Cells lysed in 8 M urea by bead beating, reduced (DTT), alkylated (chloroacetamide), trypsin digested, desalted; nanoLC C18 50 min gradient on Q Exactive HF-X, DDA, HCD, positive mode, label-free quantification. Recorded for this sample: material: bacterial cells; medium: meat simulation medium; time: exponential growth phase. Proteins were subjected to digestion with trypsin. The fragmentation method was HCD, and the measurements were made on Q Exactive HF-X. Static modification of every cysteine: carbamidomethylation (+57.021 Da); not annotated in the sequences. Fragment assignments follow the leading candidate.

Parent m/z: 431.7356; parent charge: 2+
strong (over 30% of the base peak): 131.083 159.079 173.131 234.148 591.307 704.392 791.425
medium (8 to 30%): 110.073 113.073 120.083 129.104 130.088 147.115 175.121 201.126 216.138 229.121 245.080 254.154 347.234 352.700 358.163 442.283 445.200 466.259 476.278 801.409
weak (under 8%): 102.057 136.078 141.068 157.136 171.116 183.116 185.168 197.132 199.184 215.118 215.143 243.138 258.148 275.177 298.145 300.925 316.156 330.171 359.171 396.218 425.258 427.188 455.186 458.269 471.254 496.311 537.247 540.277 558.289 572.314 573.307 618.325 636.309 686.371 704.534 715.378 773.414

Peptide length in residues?
It has 8 residues.

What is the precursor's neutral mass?
The calculation (m/z − 1.00728) × 2 returns 861.457 Da.

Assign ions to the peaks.
y1 +K (147.12), y2 +S (234.15), y3 +L (347.23), b2 +EL (243.14), b3 +D (358.16), b4 +S (445.20), y1-H2O (129.10), y1-NH3 (130.09), y2-H2O (216.14), y4-NH3^2+ (201.13), b4-H2O (427.19), a1 (102.06), a2 (215.14), a3 (330.17), int LDS-H2O (298.15), int LDS (316.16)

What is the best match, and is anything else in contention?
ELDSALSK (98%)